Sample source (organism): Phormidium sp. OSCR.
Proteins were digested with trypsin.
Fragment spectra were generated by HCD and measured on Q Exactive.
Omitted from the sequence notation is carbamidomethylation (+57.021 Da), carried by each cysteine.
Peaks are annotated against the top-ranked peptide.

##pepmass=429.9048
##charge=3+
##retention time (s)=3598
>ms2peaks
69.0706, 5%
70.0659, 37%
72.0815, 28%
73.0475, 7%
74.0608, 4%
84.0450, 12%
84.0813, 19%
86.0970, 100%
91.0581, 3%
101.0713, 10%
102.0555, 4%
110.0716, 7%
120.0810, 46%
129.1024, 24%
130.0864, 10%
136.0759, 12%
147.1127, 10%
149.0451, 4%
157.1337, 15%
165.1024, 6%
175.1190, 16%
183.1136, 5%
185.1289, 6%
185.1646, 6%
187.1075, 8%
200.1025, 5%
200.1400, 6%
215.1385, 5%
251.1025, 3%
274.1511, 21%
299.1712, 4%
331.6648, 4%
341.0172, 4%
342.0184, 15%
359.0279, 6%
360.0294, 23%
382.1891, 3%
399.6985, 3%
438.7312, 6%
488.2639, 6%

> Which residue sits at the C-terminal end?
Arginine, symbol R.

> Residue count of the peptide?
Number of residues: 11.

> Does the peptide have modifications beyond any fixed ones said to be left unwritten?
No.

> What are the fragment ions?
ion	m/z
y1	175.1190
y4(2+)	274.1511
y5(2+)	331.6648
y6(2+)	382.1891
y7(2+)	438.7312
y8(2+)	488.2639
b2	185.1289
a2	157.1337
int. AQV	299.1712
imm. V	72.0815
imm. T	74.0608
imm. E-H2O	84.0450
imm. L/I	86.0970
imm. Q	101.0713
imm. E	102.0555

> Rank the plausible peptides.
1) IAQVLTDSRER | 0.99